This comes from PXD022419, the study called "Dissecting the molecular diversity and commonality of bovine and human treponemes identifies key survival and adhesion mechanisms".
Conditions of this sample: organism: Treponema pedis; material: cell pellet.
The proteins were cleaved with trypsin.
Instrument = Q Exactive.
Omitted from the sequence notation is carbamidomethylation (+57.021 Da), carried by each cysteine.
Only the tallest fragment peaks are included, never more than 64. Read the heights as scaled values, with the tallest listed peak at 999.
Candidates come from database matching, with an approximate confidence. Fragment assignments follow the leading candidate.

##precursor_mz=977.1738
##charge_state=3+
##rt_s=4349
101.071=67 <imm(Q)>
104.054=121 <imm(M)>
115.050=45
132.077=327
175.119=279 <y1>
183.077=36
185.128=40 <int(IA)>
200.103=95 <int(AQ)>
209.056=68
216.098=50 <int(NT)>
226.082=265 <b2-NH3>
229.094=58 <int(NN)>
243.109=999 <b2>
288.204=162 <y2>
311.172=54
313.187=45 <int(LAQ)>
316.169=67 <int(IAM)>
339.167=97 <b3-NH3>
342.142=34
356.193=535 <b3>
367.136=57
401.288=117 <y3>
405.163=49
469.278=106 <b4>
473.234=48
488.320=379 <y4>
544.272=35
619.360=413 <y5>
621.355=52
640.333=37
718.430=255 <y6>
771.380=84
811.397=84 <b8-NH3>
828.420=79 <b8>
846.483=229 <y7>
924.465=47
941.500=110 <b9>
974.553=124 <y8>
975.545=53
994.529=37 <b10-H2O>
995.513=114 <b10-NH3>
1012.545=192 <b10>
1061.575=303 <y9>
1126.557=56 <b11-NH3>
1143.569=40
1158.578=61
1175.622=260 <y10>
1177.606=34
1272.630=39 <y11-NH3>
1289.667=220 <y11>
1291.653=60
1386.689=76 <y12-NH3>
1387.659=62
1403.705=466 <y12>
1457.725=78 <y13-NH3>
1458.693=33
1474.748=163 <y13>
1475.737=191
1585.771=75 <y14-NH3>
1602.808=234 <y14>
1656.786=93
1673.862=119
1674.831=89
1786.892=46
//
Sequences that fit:
1. NQILSNTGIAMLAQANNNSQQVMSLLR	almost certain, 99%
Modified residues: none; Calculated mass: 2928.4910 Da; Error: +2.9 ppm; Explained intensity: 79%; Bond coverage: 20 of 26; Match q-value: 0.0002; Protein match: Flagellin (TPE_2205, S6A8Z3); Protein positions: 254-280; Precursor neutral mass: 2928.500 Da; Order taken from the database: N1-Q2, S5-G8, M11-A13